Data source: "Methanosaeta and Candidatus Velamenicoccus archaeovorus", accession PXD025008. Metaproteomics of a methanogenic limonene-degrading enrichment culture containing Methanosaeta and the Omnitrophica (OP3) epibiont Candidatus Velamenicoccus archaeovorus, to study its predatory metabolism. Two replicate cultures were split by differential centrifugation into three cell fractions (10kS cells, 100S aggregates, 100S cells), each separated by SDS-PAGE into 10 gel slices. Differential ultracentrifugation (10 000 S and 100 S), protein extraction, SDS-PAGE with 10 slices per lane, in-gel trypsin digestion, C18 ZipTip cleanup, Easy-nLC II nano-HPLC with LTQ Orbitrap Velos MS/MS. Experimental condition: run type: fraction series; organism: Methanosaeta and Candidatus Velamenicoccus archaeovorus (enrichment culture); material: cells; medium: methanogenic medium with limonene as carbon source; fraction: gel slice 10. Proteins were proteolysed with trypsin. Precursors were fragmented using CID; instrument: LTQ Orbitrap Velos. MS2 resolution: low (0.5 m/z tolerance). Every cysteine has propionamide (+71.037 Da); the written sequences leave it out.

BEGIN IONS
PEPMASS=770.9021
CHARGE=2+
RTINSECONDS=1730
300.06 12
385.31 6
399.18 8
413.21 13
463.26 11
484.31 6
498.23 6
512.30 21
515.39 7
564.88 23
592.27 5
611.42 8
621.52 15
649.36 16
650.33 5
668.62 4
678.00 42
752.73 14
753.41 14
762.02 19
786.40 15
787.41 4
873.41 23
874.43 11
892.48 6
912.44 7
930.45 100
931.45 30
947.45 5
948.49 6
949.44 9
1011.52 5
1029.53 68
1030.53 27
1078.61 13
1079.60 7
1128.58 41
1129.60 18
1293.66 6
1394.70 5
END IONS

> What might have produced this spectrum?
ADLIVVGSHGESGATK
Probability: 99%

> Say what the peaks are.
[(300.06, "b3+"), (385.31, "a4+"), (413.21, "b4+"), (463.26, "y5+"), (484.31, "a5+"), (512.30, "b5+"), (515.39, "y11++"), (564.88, "y12++"), (592.27, "y6+"), (611.42, "b6+"), (621.52, "y13++"), (649.36, "y7+"), (678.00, "y14++"), (762.02, "precursor-H2O++"), (786.40, "y8+"), (787.41, "y8+ isotope"), (873.41, "y9+"), (874.43, "y9+ isotope"), (892.48, "b9+"), (912.44, "y10-H2O+"), (930.45, "y10+"), (931.45, "y10+ isotope"), (949.44, "b10+"), (1011.52, "y11-H2O+"), (1029.53, "y11+"), (1030.53, "y11+ isotope"), (1078.61, "b11+"), (1079.60, "b11+ isotope"), (1128.58, "y12+"), (1129.60, "y12+ isotope"), (1293.66, "b14+"), (1394.70, "b15+")]

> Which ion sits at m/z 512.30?
m/z 512.30: b5+, the first 5 residues (ADLIV), charge 1+.

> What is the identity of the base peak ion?
That peak, m/z 930.45, is y10+: the last 10 residues (GSHGESGATK), charge 1+.